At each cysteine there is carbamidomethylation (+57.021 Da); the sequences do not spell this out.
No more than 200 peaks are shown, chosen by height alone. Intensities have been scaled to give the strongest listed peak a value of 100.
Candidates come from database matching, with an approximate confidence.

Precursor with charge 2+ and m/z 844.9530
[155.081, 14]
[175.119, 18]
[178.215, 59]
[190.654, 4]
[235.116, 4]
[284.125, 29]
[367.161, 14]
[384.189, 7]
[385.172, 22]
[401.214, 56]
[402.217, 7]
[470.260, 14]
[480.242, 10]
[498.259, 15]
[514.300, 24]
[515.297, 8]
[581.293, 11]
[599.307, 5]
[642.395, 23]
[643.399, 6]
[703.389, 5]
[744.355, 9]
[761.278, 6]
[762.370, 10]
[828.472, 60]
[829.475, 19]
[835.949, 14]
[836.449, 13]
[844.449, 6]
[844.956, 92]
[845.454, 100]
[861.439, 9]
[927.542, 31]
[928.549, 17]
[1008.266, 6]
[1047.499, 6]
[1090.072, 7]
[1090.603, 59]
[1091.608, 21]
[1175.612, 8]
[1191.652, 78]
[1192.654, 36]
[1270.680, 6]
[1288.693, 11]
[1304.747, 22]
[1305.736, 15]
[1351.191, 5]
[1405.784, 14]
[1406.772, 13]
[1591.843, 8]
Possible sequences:
* PGETLTYVWKIPER	0.99
Calculated monoisotopic mass: 1687.8934 Da; Bond coverage: 12 of 13; Residues whose order the peaks leave open: P12-E13
Annotated peaks: 175.119 = y1 | 401.214 = y3 | 514.300 = y4 | 642.395 = y5 | 828.472 = y6 | 927.542 = y7 | 1090.603 = y8 | 1191.652 = y9 | 1304.747 = y10 | 1405.784 = y11 | 703.389 = y11++ | 1591.843 = y13 | 155.081 = b2 | 284.125 = b3 | 385.172 = b4 | 498.259 = b5 | 599.307 = b6 | 762.370 = b7 | 861.439 = b8 | 1175.612 = b10 | 1288.693 = b11 | 384.189 = y3-NH3 | 367.161 = b4-H2O | 480.242 = b5-H2O | 581.293 = b6-H2O | 744.355 = b7-H2O | 1270.680 = b11-H2O | 470.260 = a5 | 835.949 = parent-H2O++ | 844.956 = parent++ | 402.217 = y3 isotope | 643.399 = y5 isotope | 829.475 = y6 isotope | 836.449 = parent-H2O++ isotope | 845.454 = parent++ isotope | 928.549 = y7 isotope | 1091.608 = y8 isotope | 1192.654 = y9 isotope

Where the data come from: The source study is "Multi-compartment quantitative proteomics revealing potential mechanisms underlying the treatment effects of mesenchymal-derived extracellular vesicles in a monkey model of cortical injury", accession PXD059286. In terms of species, the sample is from Macaca mulatta. Sample conditions: material: depleted plasma; health: cortical injury of primary motor cortex; time: 14 days after injury (before second infusion). The digestion used trypsin. Mass spectrometer Orbitrap Fusion Lumos, fragmentation HCD.